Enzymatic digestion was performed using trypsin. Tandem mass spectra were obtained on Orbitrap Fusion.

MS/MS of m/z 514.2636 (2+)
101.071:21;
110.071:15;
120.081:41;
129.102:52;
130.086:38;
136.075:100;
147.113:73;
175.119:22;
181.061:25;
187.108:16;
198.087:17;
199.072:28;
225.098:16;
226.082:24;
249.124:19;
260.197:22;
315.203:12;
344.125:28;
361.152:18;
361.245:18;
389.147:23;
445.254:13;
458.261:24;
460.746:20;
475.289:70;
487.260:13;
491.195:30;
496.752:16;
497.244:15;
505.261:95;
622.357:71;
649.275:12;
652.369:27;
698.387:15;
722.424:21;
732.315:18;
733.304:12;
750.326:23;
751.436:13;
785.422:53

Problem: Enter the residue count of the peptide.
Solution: A total of 8 residues.

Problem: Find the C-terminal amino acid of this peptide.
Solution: K (lysine).

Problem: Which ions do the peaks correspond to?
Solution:
ion	m/z
y1 +K	147.11
y2 +I	260.20
y3 +T	361.25
y4 +N	475.29
y5 +F	622.36
y6 +Y	785.42
y1-H2O	129.10
y1-NH3	130.09
y4-NH3	458.26
b2-H2O	225.10
b2-NH3	226.08
b3-NH3	389.15
b5-H2O	649.28
b6-H2O	750.33
a1	101.07
p-H2O++	505.26
immonium F	120.08
immonium Y	136.08

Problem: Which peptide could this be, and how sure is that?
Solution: QNYFNTIK [firm]

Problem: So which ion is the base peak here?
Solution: Peak at m/z 136.075, assigned immonium Y: the immonium ion of tyrosine.

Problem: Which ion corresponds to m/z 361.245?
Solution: For m/z 361.245, the assignment is y3: the last 3 residues (TIK), charge 1+.